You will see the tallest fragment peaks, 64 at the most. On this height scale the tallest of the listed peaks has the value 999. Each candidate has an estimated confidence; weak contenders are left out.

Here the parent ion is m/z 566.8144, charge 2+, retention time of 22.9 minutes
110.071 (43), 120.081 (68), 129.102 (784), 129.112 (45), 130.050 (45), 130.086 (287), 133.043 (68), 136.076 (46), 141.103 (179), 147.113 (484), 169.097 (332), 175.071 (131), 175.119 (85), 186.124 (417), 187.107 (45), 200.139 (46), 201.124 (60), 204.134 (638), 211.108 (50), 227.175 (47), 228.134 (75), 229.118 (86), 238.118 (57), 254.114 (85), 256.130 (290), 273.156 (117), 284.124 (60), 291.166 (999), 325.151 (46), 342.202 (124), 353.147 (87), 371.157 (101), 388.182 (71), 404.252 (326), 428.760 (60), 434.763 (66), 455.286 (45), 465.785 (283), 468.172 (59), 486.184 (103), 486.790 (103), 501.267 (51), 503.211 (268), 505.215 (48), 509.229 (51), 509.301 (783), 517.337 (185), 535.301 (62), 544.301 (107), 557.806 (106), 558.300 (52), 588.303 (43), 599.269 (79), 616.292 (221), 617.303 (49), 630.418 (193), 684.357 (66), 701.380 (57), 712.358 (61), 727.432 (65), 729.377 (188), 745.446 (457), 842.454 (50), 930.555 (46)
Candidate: DSK(+57.02)DLLLSGK (confidence 0.90)
Modified residues: carbamidomethylation on K3 | Calculated mass: 1131.6136 Da | Precursor error: +0.6 ppm | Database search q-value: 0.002 | Order taken from the database: none
Fragment annotation:
y1-H2O	129.10
y1-NH3	130.09
y1	147.11
a2	175.07
y2-H2O	186.12
y2-NH3	187.11
internal LS	201.12
y2	204.13
internal LL	227.18
internal DL	229.12
y3-H2O	273.16
y3	291.17
internal DLL	342.20
b3-NH3	371.16
b3	388.18
y4	404.25
internal DLLL	455.29
y8^2	465.79
b4-NH3	486.18
internal SK(+57.02)DL	501.27
b4	503.21
y9^2	509.30
y5	517.34
precursor-H2O^2	557.81
precursor-NH3^2	558.30
a5	588.30
b5-NH3	599.27
b5	616.29
y6	630.42
a6	701.38
b6-NH3	712.36
y7-H2O	727.43
b6	729.38
y7	745.45
b7	842.45
y8	930.56

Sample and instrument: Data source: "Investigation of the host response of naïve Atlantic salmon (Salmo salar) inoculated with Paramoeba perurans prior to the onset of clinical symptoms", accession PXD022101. The material is from Salmo salar. Recorded for this sample: material: blood serum. The digesting enzyme was trypsin. Tandem mass spectra were obtained on Q Exactive by means of HCD fragmentation.